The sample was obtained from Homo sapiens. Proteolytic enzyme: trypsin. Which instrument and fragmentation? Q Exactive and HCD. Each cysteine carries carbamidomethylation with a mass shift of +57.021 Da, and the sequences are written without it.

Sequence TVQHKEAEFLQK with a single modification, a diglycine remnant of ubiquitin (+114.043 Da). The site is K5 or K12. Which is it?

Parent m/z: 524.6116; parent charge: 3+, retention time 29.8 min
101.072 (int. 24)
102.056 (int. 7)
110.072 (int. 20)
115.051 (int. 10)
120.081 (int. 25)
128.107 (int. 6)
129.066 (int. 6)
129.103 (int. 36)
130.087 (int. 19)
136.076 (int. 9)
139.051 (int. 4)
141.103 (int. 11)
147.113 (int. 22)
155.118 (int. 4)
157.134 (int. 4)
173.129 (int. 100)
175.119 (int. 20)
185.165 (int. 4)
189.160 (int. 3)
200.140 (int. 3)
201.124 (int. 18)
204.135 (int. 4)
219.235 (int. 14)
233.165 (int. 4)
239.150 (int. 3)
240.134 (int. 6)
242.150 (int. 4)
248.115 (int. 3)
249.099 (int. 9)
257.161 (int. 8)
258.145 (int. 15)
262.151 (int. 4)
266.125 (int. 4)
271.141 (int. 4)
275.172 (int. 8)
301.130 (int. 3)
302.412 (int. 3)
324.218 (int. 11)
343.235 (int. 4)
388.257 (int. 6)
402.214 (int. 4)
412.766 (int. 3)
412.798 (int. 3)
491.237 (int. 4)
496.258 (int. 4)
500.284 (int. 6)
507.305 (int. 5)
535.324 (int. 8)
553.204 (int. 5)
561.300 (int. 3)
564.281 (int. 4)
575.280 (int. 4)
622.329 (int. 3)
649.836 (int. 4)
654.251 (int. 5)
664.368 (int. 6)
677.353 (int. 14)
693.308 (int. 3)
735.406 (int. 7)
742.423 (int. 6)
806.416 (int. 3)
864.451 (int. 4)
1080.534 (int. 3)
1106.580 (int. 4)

It sits on K5: TVQHK(+114.04)EAEFLQK. Supporting ion data: y1 at 147.113, y2 at 275.172 and y4 at 535.324. Fit: K5, not K12.

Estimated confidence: very strong
Annotation: [(147.113, "y1"), (275.172, "y2"), (388.257, "y3"), (535.324, "y4"), (664.368, "y5"), (735.406, "y6"), (864.451, "y7"), (1106.580, "y8"), (622.329, "y9²⁺"), (201.124, "b2"), (129.103, "y1-H2O"), (130.087, "y1-NH3"), (257.161, "y2-H2O"), (258.145, "y2-NH3"), (677.353, "y10-H2O²⁺"), (173.129, "a2"), (242.150, "LQ internal"), (266.125, "QH internal"), (101.072, "imm Q"), (102.056, "imm E"), (110.072, "imm H"), (120.081, "imm F")]